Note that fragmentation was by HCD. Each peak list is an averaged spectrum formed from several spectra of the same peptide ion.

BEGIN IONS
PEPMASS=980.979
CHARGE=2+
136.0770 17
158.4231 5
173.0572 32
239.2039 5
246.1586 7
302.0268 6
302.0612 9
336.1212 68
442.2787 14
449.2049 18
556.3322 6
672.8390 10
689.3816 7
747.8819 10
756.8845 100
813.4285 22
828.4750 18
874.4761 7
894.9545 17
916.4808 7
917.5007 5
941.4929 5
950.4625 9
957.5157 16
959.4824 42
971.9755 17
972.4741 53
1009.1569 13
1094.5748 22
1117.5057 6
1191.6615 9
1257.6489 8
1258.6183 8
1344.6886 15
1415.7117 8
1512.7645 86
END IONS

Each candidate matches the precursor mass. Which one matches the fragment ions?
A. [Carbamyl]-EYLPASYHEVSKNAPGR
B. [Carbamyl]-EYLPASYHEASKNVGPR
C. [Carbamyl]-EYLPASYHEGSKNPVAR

Candidate C: [Carbamyl]-EYLPASYHEGSKNPVAR.

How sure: confident, 99%
Peak labels: 136.0770 -> imm(Y); 173.0572 -> b1; 246.1586 -> y2; 336.1212 -> b2; 442.2787 -> y4; 449.2049 -> b3; 556.3322 -> y5; 672.8390 -> y12^2; 747.8819 -> y14-H2O^2; 756.8845 -> y14^2; 813.4285 -> y15^2; 828.4750 -> y8; 894.9545 -> y16^2; 957.5157 -> y9; 971.9755 -> precursor-H2O^2; 972.4741 -> precursor-NH3^2; 1094.5748 -> y10; 1257.6489 -> y11; 1344.6886 -> y12; 1415.7117 -> y13; 1512.7645 -> y14